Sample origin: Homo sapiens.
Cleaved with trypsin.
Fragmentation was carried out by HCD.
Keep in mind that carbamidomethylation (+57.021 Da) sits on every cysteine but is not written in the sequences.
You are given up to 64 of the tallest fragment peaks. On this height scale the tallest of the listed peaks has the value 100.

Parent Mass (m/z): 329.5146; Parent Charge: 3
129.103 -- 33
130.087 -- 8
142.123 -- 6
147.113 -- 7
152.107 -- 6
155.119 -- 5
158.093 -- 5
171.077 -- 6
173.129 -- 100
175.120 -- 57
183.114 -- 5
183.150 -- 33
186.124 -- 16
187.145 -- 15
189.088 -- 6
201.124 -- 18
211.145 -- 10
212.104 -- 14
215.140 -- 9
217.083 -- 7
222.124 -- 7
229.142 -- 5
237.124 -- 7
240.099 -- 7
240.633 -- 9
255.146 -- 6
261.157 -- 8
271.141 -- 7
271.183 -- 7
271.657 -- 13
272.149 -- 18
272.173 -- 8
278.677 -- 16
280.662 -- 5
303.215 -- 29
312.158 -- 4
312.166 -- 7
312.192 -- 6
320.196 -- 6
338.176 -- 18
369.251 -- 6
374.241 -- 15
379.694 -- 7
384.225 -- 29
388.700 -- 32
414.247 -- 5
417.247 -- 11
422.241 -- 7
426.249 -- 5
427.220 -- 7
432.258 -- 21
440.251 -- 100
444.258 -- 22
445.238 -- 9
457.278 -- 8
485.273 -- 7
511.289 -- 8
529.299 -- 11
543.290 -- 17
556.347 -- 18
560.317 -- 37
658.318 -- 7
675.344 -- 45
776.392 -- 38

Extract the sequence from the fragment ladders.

Neutral precursor mass: 985.522 Da, from m/z 329.5146 at charge 3+.

y ladder, starting at 19.018 for water plus a proton, read from the C-terminus:
y1 175.120: +156.102 = R
y2 303.215: +128.095 = K
y3 432.258: +129.043 = E
y4 560.317: +128.059 = Q
y5 675.344: +115.027 = D
y6 776.392: +101.048 = T
The gap from the last y ion to the whole peptide (MH+) is 210.14, which corresponds to maybe L/I + P; order not shown

b ions in order from the N-terminus, measured from a proton (1.007):
b2 211.145: +210.138 = maybe L/I + P; order not shown
b3 312.192: +101.047 = T
b4 427.220: +115.028 = D

Putting the steps together: <210.138>TDQEKR. This is not a full sequence.

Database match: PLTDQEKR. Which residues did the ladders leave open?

210.138: PL, 210.137 by calculation
Whole peptide: calculated 985.519 Da, measured 985.522.

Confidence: high, 99%
Ion assignments:
175.120	y1
303.215	y2
432.258	y3
560.317	y4
280.662	y4++
675.344	y5
338.176	y5++
776.392	y6
388.700	y6++
445.238	y7++
211.145	b2
312.192	b3
427.220	b4
158.093	y1-NH3
414.247	y3-H2O
543.290	y4-NH3
271.657	y4-H2O++
272.149	y4-NH3++
658.318	y5-NH3
379.694	y6-H2O++
183.150	a2
187.145	LT-CO internal
189.088	TD-CO internal
215.140	LT internal
217.083	TD internal